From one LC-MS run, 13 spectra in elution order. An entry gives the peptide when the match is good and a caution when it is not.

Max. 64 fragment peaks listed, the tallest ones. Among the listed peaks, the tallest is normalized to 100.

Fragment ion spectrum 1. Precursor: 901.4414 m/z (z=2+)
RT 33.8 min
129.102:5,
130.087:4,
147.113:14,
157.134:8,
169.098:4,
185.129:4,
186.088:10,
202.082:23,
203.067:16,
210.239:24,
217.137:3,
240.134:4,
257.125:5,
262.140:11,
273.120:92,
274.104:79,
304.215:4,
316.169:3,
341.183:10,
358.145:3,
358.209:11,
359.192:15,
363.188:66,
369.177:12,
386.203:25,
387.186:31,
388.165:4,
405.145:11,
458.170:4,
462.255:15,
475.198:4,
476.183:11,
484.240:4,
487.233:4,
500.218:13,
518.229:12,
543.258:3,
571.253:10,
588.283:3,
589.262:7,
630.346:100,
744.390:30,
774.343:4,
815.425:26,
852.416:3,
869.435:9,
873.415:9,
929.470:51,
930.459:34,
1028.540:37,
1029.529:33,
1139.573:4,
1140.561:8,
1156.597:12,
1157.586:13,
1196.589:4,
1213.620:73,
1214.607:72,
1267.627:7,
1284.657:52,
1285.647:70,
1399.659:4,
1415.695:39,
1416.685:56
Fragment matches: 147.113 -> y1, 262.140 -> y2, 363.188 -> y3, 462.255 -> y4, 630.346 -> y6, 744.390 -> y7, 815.425 -> y8, 929.470 -> y9, 1028.540 -> y10, 1156.597 -> y11, 1213.620 -> y12, 1284.657 -> y13, 1415.695 -> y14, 203.067 -> b2, 274.104 -> b3, 387.186 -> b4, 518.229 -> b5, 589.262 -> b6, 774.343 -> b8, 873.415 -> b9, 129.102 -> y1-H2O, 130.087 -> y1-NH3, 1139.573 -> y11-NH3, 1196.589 -> y12-NH3, 1267.627 -> y13-NH3, 369.177 -> b4-H2O, 500.218 -> b5-H2O, 571.253 -> b6-H2O, 359.192 -> a4, 157.134 -> int AI-CO, 169.098 -> int PA, 185.129 -> int AI, 186.088 -> int GQ, 257.125 -> int AGQ, 316.169 -> int AIM, 388.165 -> int MAGQ, 484.240 -> int PAVTD
Suggested sequence: SN(deam)AIMAGQVNANPAVTDK - very strong, 99%
Neutral mass: 1800.868 Da

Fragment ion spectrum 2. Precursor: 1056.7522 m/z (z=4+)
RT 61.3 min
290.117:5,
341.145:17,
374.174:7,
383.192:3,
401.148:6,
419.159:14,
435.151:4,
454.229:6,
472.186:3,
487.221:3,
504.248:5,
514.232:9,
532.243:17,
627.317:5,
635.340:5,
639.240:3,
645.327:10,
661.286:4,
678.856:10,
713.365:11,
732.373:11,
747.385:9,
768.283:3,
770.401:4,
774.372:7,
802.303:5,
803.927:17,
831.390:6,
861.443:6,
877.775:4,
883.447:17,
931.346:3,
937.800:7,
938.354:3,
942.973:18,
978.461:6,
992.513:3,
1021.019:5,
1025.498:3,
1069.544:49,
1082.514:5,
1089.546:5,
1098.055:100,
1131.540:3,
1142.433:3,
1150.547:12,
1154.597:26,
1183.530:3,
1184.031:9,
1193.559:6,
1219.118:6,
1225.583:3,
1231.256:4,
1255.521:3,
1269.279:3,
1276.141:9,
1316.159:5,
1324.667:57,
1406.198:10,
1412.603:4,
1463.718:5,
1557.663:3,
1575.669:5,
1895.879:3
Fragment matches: 635.340 -> y11^2, 678.856 -> y12^2, 747.385 -> y13^2, 803.927 -> y14^2, 861.443 -> y15^2, 942.973 -> y16^2, 992.513 -> y17^2, 1021.019 -> y18^2, 1069.544 -> y19^2, 713.365 -> y19^3, 1098.055 -> y20^2, 732.373 -> y20^3, 1154.597 -> y21^2, 1219.118 -> y22^2, 1276.141 -> y23^2, 1324.667 -> y24^2, 883.447 -> y24^3, 1406.198 -> y25^2, 937.800 -> y25^3, 1463.718 -> y26^2, 1082.514 -> y29^3, 1131.540 -> y30^3, 1150.547 -> y31^3, 1193.559 -> y32^3, 1231.256 -> y33^3, 290.117 -> b3, 419.159 -> b4, 532.243 -> b5, 645.327 -> b6, 774.372 -> b7, 831.390 -> b8, 978.461 -> b9, 1412.603 -> b13, 1575.669 -> b14, 1089.546 -> y20-NH3^2, 1316.159 -> y24-NH3^2, 401.148 -> b4-H2O, 514.232 -> b5-H2O, 627.317 -> b6-H2O, 1557.663 -> b14-H2O, 504.248 -> a5, 341.145 -> int PNE, 374.174 -> int MEL, 435.151 -> int GDFD, 454.229 -> int PNEI
Suggested sequence: SAMELLEGFGDFDYPNEIGPGVYDIHSPRVPSVQAMER via the M+1 peak - very strong, 99%
Neutral mass: 4222.980 Da (M+1 peak)

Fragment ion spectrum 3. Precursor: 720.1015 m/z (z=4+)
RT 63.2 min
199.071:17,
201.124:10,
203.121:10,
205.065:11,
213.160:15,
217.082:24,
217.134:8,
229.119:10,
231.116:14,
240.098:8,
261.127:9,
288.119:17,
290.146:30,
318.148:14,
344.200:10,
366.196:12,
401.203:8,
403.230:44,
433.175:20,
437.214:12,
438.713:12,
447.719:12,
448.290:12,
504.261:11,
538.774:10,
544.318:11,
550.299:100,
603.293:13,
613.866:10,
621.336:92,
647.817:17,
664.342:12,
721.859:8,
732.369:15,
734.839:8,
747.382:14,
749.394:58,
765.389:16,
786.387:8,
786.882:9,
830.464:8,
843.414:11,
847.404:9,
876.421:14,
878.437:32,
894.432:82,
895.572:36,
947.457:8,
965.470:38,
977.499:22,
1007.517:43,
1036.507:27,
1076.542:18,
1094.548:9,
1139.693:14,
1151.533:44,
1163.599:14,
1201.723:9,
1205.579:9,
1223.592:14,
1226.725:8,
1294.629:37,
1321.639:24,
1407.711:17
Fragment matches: 290.146 -> y2, 403.230 -> y3, 621.336 -> y5, 749.394 -> y6, 878.437 -> y7, 965.470 -> y8, 1036.507 -> y9, 1151.533 -> y10, 1321.639 -> y12, 734.839 -> y13^2, 437.214 -> b4, 550.299 -> b5, 664.342 -> b6, 765.389 -> b7, 894.432 -> b8, 447.719 -> b8^2, 1007.517 -> b9, 504.261 -> b9^2, 1094.548 -> b10, 1223.592 -> b11, 1294.629 -> b12, 647.817 -> b12^2, 1407.711 -> b13, 732.369 -> y6-NH3, 366.196 -> y6-H2O^2, 947.457 -> y8-H2O, 747.382 -> b7-H2O, 876.421 -> b8-H2O, 438.713 -> b8-H2O^2, 1076.542 -> b10-H2O, 538.774 -> b10-H2O^2, 1205.579 -> b11-H2O, 603.293 -> b11-H2O^2, 199.071 -> int SE-H2O, 201.124 -> int IS, 205.065 -> int M(ox)G, 217.082 -> int SE, 229.119 -> int VE, 261.127 -> int IM(ox), 288.119 -> int SEA, 318.148 -> int IM(ox)G, 401.203 -> int ISEA, 433.175 -> int M(ox)GLD
Suggested sequence: AVEHINTEISEAIM(ox)GLDASEQAFLDR via the M+2 peak - very strong, 99%
Neutral mass: 2876.377 Da (M+2 peak)

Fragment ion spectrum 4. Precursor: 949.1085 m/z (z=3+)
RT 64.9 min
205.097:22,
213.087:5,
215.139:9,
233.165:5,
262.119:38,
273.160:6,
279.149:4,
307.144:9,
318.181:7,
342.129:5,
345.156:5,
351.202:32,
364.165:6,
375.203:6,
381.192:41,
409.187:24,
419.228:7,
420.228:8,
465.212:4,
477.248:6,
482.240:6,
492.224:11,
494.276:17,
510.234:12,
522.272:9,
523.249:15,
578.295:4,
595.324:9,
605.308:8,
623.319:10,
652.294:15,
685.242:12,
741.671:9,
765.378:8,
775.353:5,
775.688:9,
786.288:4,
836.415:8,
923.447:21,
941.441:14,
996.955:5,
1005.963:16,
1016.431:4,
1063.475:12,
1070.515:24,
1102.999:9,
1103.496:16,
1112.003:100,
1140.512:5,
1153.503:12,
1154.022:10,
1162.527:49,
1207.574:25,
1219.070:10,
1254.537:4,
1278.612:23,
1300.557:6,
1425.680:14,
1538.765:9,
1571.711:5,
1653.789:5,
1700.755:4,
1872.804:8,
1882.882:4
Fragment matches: 351.202 -> y3, 523.249 -> y5, 652.294 -> y6, 765.378 -> y7, 836.415 -> y8, 923.447 -> y9, 1070.515 -> y10, 1207.574 -> y11, 1278.612 -> y12, 1425.680 -> y13, 1538.765 -> y14, 1653.789 -> y15, 941.441 -> y18^2, 1005.963 -> y19^2, 1063.475 -> y20^2, 1112.003 -> y21^2, 1162.527 -> y22^2, 1219.070 -> y23^2, 205.097 -> b2, 262.119 -> b3, 409.187 -> b4, 522.272 -> b5, 623.319 -> b6, 1102.999 -> y21-H2O^2, 1103.496 -> y21-NH3^2, 1154.022 -> y22-NH3^2, 605.308 -> b6-H2O, 381.192 -> a4, 494.276 -> a5, 595.324 -> a6, 213.087 -> int PD, 215.139 -> int IT, 318.181 -> int GFI, 342.129 -> int PDE, 419.228 -> int GFIT
Suggested sequence: GFGFITPDEGGNDLFAHFSAIEGN(deam)GFK - very strong, 98%
Neutral mass: 2844.304 Da

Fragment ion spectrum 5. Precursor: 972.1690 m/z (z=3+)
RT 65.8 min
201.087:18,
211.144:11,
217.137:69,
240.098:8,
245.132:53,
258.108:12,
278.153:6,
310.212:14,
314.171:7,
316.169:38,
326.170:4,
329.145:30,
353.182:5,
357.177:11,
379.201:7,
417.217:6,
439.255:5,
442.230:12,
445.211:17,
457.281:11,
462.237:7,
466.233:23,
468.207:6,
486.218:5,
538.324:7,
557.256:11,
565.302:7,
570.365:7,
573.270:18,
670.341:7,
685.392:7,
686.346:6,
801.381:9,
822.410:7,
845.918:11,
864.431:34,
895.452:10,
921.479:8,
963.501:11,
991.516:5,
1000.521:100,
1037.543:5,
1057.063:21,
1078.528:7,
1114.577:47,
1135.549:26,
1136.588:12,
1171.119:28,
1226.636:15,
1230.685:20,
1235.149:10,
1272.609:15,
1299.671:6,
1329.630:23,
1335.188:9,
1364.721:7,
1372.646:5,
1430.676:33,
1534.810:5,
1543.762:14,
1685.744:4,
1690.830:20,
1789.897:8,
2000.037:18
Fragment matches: 278.153 -> y2, 379.201 -> y3, 466.233 -> y4, 565.302 -> y5, 864.431 -> y8, 963.501 -> y9, 1078.528 -> y10, 1135.549 -> y11, 1272.609 -> y12, 1329.630 -> y13, 1430.676 -> y14, 1543.762 -> y15, 1690.830 -> y16, 845.918 -> y16^2, 1789.897 -> y17, 895.452 -> y17^2, 2000.037 -> y19, 1000.521 -> y19^2, 1057.063 -> y20^2, 1114.577 -> y21^2, 1171.119 -> y22^2, 1235.149 -> y23^2, 1299.671 -> y24^2, 1335.188 -> y25^2, 245.132 -> b2, 316.169 -> b3, 445.211 -> b4, 573.270 -> b5, 801.381 -> b7, 991.516 -> y19-H2O^2, 1226.636 -> y23-NH3^2, 217.137 -> a2, 417.217 -> a4, 201.087 -> int AE, 211.144 -> int IP, 240.098 -> int EQ-H2O, 258.108 -> int EQ, 310.212 -> int PIV, 314.171 -> int LAE, 326.170 -> int DIP, 329.145 -> int AEQ, 357.177 -> int QID, 439.255 -> int IDIP, 442.230 -> int LAEQ, 457.281 -> int PIVF, 486.218 -> int EQID, 570.365 -> int PIVFI
Suggested sequence: MLAEQIDIPIVFITGHGDVPMAVSTMK via the M+1 peak - very strong, 99%
Neutral mass: 2913.485 Da (M+1 peak)

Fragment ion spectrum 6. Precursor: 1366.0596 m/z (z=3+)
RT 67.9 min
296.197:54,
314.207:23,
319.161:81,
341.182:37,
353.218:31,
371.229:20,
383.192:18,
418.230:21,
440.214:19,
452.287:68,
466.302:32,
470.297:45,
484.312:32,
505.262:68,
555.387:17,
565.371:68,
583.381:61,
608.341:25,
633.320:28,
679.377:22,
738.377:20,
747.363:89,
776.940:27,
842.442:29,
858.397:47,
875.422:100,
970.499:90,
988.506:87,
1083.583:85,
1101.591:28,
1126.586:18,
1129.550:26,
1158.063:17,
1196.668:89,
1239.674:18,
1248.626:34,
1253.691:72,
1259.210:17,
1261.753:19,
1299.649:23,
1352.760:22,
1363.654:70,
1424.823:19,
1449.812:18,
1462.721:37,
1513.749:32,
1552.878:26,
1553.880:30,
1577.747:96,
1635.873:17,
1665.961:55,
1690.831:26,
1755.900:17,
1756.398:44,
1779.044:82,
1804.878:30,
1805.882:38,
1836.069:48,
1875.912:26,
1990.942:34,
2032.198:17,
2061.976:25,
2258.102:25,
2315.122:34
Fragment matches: 319.161 -> y3, 418.230 -> y4, 505.262 -> y5, 633.320 -> y6, 747.363 -> y7, 875.422 -> y8, 988.506 -> y9, 1101.591 -> y10, 1248.626 -> y11, 1363.654 -> y12, 1462.721 -> y13, 1577.747 -> y14, 1690.831 -> y15, 1804.878 -> y16, 1875.912 -> y17, 1990.942 -> y18, 2061.976 -> y19, 2258.102 -> y21, 1129.550 -> y21^2, 2315.122 -> y22, 1158.063 -> y22^2, 1755.900 -> y33^2, 314.207 -> b3, 484.312 -> b5, 583.381 -> b6, 1261.753 -> b13, 1424.823 -> b14, 1552.878 -> b15, 776.940 -> b15^2, 1665.961 -> b16, 1779.044 -> b17, 1836.069 -> b18, 2032.198 -> b20, 858.397 -> y8-NH3, 970.499 -> y9-H2O, 1083.583 -> y10-H2O, 1299.649 -> y12-CH4SO, 1513.749 -> y14-CH4SO, 296.197 -> b3-H2O, 466.302 -> b5-H2O, 565.371 -> b6-H2O, 555.387 -> a6, 341.182 -> int PDK, 371.229 -> int TVLG, 383.192 -> int PVAD, 608.341 -> int PDKPGI, 1553.880 -> b15+i, 1756.398 -> y33^2+i, 1805.882 -> y16+i
Suggested sequence: ITVLGVPDKPGIAYQILGPVADANIDVDM(ox)IIQNQSVDGK via the M+3 peak - very strong, 99%
Neutral mass: 4095.157 Da (M+3 peak)

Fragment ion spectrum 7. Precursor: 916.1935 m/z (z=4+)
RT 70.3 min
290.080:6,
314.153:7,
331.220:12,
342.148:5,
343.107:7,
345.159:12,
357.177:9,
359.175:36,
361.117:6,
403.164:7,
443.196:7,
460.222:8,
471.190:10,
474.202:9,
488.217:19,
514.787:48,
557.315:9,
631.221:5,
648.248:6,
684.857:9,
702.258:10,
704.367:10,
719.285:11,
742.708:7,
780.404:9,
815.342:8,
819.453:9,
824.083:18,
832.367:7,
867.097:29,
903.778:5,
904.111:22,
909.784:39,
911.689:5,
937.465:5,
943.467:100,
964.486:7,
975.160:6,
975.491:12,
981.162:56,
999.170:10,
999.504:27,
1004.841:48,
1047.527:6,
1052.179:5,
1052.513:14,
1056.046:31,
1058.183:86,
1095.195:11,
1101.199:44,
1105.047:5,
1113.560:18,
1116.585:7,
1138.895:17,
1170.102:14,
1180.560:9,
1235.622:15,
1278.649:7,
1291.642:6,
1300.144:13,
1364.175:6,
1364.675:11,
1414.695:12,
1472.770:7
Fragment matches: 331.220 -> y2, 557.315 -> y4, 514.787 -> y8^2, 684.857 -> y11^2, 819.453 -> y13^2, 999.504 -> y16^2, 1056.046 -> y17^2, 704.367 -> y17^3, 1113.560 -> y18^2, 742.708 -> y18^3, 1170.102 -> y19^2, 780.404 -> y19^3, 1235.622 -> y20^2, 824.083 -> y20^3, 1300.144 -> y21^2, 867.097 -> y21^3, 1364.175 -> y22^2, 909.784 -> y22^3, 1414.695 -> y23^2, 943.467 -> y23^3, 981.162 -> y24^3, 1004.841 -> y25^3, 1058.183 -> y26^3, 1101.199 -> y27^3, 1138.895 -> y28^3, 359.175 -> b3, 488.217 -> b4, 648.248 -> b5, 719.285 -> b6, 832.367 -> b7, 1047.527 -> y17-NH3^2, 1105.047 -> y18-NH3^2, 342.148 -> b3-NH3, 471.190 -> b4-NH3, 631.221 -> b5-NH3, 702.258 -> b6-NH3, 815.342 -> b7-NH3, 460.222 -> a4, 290.080 -> int EC(cam), 343.107 -> int EC(cam)A-H2O, 345.159 -> int C(cam)AL, 357.177 -> int NLE, 361.117 -> int EC(cam)A, 403.164 -> int LEC(cam), 474.202 -> int LEC(cam)A, 1364.675 -> y22^2+i
Suggested sequence: MNLEC(cam)ALTQEMLDIAC(cam)EIRPQDVC(cam)LVPERR via the M+2 peak - weak, 50%; MNLEC(cam)AITQEMLDIAC(cam)EIRPQDVC(cam)LVPERR via the M+2 peak - weak, 50%
Neutral mass: 3660.745 Da (M+2 peak)

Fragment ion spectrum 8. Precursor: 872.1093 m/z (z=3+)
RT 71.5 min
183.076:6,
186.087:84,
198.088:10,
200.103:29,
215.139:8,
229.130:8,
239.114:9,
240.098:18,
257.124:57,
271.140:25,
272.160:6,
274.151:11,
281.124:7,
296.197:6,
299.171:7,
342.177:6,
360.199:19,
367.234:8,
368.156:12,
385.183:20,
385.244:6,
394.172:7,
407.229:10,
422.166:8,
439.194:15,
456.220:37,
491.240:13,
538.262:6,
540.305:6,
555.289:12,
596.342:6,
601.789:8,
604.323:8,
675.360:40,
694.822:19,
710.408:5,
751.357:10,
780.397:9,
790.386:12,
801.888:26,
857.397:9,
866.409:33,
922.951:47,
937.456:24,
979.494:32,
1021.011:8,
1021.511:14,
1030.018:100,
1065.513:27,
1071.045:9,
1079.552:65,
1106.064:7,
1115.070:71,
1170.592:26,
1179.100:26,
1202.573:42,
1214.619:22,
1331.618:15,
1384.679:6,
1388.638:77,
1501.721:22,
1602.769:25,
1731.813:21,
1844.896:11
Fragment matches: 360.199 -> y4, 491.240 -> y5, 604.323 -> y6, 675.360 -> y7, 790.386 -> y8, 937.456 -> y9, 1065.513 -> y10, 1202.573 -> y11, 601.789 -> y11^2, 1331.618 -> y12, 1388.638 -> y13, 694.822 -> y13^2, 1501.721 -> y14, 751.357 -> y14^2, 1602.769 -> y15, 801.888 -> y15^2, 1731.813 -> y16, 866.409 -> y16^2, 1844.896 -> y17, 922.951 -> y17^2, 979.494 -> y18^2, 1030.018 -> y19^2, 1079.552 -> y20^2, 1115.070 -> y21^2, 1179.100 -> y22^2, 1214.619 -> y23^2, 186.087 -> b2, 257.124 -> b3, 385.183 -> b4, 456.220 -> b5, 555.289 -> b6, 857.397 -> y16-H2O^2, 1021.011 -> y19-H2O^2, 1021.511 -> y19-NH3^2, 1071.045 -> y20-NH3^2, 1106.064 -> y21-H2O^2, 1170.592 -> y22-NH3^2, 239.114 -> b3-H2O, 240.098 -> b3-NH3, 368.156 -> b4-NH3, 439.194 -> b5-NH3, 538.262 -> b6-NH3, 229.130 -> a3, 200.103 -> int AQ, 215.139 -> int TL, 271.140 -> int AAQ, 272.160 -> int AVT, 299.171 -> int QAV, 342.177 -> int AAQA, 385.244 -> int AVTL
Suggested sequence: NAAQAVTLLETIGEHQFDALMGGAR via the M+1 peak - very strong, 99%
Neutral mass: 2613.306 Da (M+1 peak)

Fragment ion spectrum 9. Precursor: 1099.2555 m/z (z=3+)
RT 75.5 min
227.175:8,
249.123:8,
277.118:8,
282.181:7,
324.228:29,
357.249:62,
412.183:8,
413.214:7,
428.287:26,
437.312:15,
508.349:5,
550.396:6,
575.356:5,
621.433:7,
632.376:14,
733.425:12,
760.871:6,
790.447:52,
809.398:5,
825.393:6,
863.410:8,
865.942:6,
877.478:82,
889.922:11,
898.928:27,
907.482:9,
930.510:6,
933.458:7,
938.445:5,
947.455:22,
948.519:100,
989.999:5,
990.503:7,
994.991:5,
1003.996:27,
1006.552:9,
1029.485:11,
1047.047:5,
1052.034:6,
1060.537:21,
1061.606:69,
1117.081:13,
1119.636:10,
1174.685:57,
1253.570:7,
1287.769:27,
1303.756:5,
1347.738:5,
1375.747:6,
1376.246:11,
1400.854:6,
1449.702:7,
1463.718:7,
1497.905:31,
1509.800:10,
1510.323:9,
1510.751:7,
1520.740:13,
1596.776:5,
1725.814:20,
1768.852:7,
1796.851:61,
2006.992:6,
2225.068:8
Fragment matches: 357.249 -> y3, 428.287 -> y4, 575.356 -> y5, 632.376 -> y6, 733.425 -> y7, 790.447 -> y8, 877.478 -> y9, 948.519 -> y10, 1061.606 -> y11, 1174.685 -> y12, 1287.769 -> y13, 1400.854 -> y14, 1497.905 -> y15, 1375.747 -> y26^2, 1006.552 -> y29^3, 277.118 -> b2, 1596.776 -> b14, 1725.814 -> b15, 863.410 -> b15^2, 1796.851 -> b16, 898.928 -> b16^2, 947.455 -> b17^2, 2006.992 -> b18, 1003.996 -> b18^2, 1060.537 -> b19^2, 1117.081 -> b20^2, 930.510 -> y10-H2O, 889.922 -> b16-H2O^2, 938.445 -> b17-H2O^2, 994.991 -> b18-H2O^2, 1052.034 -> b19-NH3^2, 249.123 -> a2, 1768.852 -> a16, 227.175 -> int II, 282.181 -> int API, 324.228 -> int PII, 437.312 -> int PIIL, 550.396 -> int PIILL, 621.433 -> int PIILLA, 1376.246 -> y26^2+i
Suggested sequence: FEGPLGSFFLREESEAPIILLASGTGFAPIK via the M+2 peak - very strong, 99%
Neutral mass: 3294.745 Da (M+2 peak)

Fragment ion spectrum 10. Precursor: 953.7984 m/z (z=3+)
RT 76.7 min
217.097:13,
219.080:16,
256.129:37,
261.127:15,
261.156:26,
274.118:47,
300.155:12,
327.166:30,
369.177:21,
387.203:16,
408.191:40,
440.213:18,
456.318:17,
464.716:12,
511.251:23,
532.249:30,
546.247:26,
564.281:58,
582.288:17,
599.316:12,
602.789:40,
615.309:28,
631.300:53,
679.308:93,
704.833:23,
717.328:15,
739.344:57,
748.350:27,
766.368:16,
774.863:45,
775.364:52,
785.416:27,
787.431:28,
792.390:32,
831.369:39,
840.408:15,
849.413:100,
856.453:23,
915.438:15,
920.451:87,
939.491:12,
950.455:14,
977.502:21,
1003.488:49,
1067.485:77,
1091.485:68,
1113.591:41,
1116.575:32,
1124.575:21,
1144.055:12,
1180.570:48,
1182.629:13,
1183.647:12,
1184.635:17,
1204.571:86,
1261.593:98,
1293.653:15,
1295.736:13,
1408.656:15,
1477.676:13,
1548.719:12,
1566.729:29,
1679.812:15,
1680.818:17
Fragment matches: 261.156 -> y2, 1067.485 -> y10, 1180.570 -> y11, 1293.653 -> y12, 717.328 -> b6, 831.369 -> b7, 1091.485 -> b9, 1204.571 -> b10, 1261.593 -> b11, 1408.656 -> b12, 1566.729 -> b14, 1679.812 -> b15, 1477.676 -> b13-H2O, 1548.719 -> b14-H2O, 1680.818 -> b15+i
Suggested sequence: PFDPLM(ox)NPYLGFSALLM(diox)AGLDGVMNK - very weak, 35%
Neutral mass: 2858.373 Da

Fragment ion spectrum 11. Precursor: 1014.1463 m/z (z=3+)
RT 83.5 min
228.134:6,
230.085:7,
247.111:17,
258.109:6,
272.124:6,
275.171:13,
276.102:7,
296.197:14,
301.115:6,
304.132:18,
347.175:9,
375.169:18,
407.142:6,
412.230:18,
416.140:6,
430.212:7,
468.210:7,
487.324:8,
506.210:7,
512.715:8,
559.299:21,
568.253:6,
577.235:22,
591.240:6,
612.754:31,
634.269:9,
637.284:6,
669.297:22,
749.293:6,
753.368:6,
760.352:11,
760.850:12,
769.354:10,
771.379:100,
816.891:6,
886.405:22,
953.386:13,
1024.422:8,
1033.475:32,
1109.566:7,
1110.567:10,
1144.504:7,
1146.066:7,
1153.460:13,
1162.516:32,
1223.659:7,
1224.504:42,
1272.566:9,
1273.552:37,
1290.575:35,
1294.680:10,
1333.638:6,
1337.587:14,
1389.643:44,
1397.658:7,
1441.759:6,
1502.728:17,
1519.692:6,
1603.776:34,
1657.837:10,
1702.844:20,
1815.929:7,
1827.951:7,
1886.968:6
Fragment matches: 275.171 -> y3, 412.230 -> y4, 559.299 -> y5, 771.379 -> y7, 886.405 -> y8, 1033.475 -> y9, 1162.516 -> y10, 1290.575 -> y11, 1389.643 -> y12, 1502.728 -> y13, 1603.776 -> y14, 1702.844 -> y15, 1815.929 -> y16, 1886.968 -> y17, 1146.066 -> y21^2, 247.111 -> b2, 304.132 -> b3, 375.169 -> b4, 506.210 -> b5, 634.269 -> b6, 749.293 -> b7, 953.386 -> b9, 1024.422 -> b10, 1153.460 -> b11, 1224.504 -> b12, 1337.587 -> b13, 753.368 -> y7-H2O, 1144.504 -> y10-H2O, 1272.566 -> y11-H2O, 1273.552 -> y11-NH3, 637.284 -> y11-NH3^2, 1519.692 -> b15-H2O, 347.175 -> a4, 228.134 -> int VQ, 258.109 -> int QE, 272.124 -> int AEA, 276.102 -> int M(ox)GA, 301.115 -> int QDG, 407.142 -> int M(ox)GAM, 568.253 -> int PDFHA
Suggested sequence: VM(ox)GAMQDGFAEAIVTLVQEFDPDFHAGK via the M+1 peak - very strong, 99%
Neutral mass: 3039.417 Da (M+1 peak)

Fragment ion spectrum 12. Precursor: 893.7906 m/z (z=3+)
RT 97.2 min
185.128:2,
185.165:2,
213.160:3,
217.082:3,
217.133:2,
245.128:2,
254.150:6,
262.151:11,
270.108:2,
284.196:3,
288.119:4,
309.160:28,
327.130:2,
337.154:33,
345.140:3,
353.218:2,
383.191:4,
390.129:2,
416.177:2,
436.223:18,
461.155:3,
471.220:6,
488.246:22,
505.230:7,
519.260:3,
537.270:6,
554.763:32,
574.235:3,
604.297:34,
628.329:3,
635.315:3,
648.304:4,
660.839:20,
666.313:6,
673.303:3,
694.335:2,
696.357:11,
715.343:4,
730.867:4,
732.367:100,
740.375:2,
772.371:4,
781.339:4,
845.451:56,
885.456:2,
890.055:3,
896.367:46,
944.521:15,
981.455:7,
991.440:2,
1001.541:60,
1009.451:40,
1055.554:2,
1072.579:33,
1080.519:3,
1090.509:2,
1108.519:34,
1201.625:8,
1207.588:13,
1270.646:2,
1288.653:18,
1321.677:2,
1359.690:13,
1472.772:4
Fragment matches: 262.151 -> y2, 488.246 -> y4, 635.315 -> y5, 732.367 -> y6, 845.451 -> y7, 944.521 -> y8, 1001.541 -> y9, 1072.579 -> y10, 1201.625 -> y11, 1288.653 -> y12, 1359.690 -> y13, 1472.772 -> y14, 337.154 -> b2, 436.223 -> b3, 537.270 -> b4, 666.313 -> b5, 781.339 -> b6, 896.367 -> b7, 1009.451 -> b8, 1108.519 -> b9, 1207.588 -> b10, 471.220 -> y4-NH3, 715.343 -> y6-NH3, 1055.554 -> y10-NH3, 1270.646 -> y12-H2O, 519.260 -> b4-H2O, 648.304 -> b5-H2O, 991.440 -> b8-H2O, 1090.509 -> b9-H2O, 309.160 -> a2, 981.455 -> a8, 1080.519 -> a9, 185.128 -> int LA, 185.165 -> int IV-CO, 213.160 -> int IV, 217.082 -> int SE, 217.133 -> int PF-CO, 245.128 -> int PF, 270.108 -> int ASE-H2O, 284.196 -> int VLA, 288.119 -> int ASE, 345.140 -> int SEAG, 461.155 -> int TEDD
Suggested sequence: (+26)-FYVTEDDIVVLASEAGVLPFPESR - moderate, 70%
Neutral mass: 2678.350 Da

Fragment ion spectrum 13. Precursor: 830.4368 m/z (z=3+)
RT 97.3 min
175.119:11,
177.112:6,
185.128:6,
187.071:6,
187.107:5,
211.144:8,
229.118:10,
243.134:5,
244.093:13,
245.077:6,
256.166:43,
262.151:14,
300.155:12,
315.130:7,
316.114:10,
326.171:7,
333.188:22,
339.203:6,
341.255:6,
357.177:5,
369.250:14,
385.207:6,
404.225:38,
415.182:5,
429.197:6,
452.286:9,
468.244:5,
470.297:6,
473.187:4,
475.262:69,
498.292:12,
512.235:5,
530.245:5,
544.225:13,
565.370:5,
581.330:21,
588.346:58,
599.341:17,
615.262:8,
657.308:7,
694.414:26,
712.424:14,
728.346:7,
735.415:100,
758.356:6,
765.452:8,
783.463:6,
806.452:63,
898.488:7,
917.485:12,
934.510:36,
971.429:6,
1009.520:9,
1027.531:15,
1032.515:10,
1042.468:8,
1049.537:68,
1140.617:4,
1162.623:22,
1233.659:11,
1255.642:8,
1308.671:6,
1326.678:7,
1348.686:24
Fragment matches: 175.119 -> y1, 262.151 -> y2, 333.188 -> y3, 404.225 -> y4, 475.262 -> y5, 588.346 -> y6, 735.415 -> y7, 806.452 -> y8, 934.510 -> y9, 1049.537 -> y10, 1162.623 -> y11, 1233.659 -> y12, 1348.686 -> y13, 256.166 -> b3, 369.250 -> b4, 498.292 -> b5, 599.341 -> b6, 712.424 -> b7, 783.463 -> b8, 898.488 -> b9, 1027.531 -> b10, 1140.617 -> b11, 1255.642 -> b12, 1326.678 -> b13, 917.485 -> y9-NH3, 1032.515 -> y10-NH3, 581.330 -> b6-H2O, 694.414 -> b7-H2O, 765.452 -> b8-H2O, 1009.520 -> b10-H2O, 1308.671 -> b13-H2O, 341.255 -> a4, 470.297 -> a5, 185.128 -> int AL, 187.071 -> int AD, 229.118 -> int ID, 243.134 -> int LE, 244.093 -> int DQ, 245.077 -> int DE, 300.155 -> int IAD, 315.130 -> int DQA, 316.114 -> int ADE, 357.177 -> int LDQ, 415.182 -> int DALD, 429.197 -> int IADE, 473.187 -> int DEID
Suggested sequence: AALLETIADEIDALDQAFIAAASR via the M+1 peak - very strong, 99%
Neutral mass: 2488.289 Da (M+1 peak)

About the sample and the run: In terms of species, the sample is from Cupriavidus necator H16. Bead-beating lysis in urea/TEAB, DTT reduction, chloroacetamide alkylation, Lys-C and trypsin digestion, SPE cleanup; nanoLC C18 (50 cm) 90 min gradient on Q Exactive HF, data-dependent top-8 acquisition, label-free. Experimental condition: strain: H16 (DSM 428); genome: GCA_000009285.2; material: whole cells; setting: chemostat steady state; medium: minimal medium, ammonium limitation (fructose carbon source); dilution rate: 0.25 per hour. Proteolysis was carried out with trypsin. Mass spectrometer: Q Exactive HF. Fragmentation method: HCD.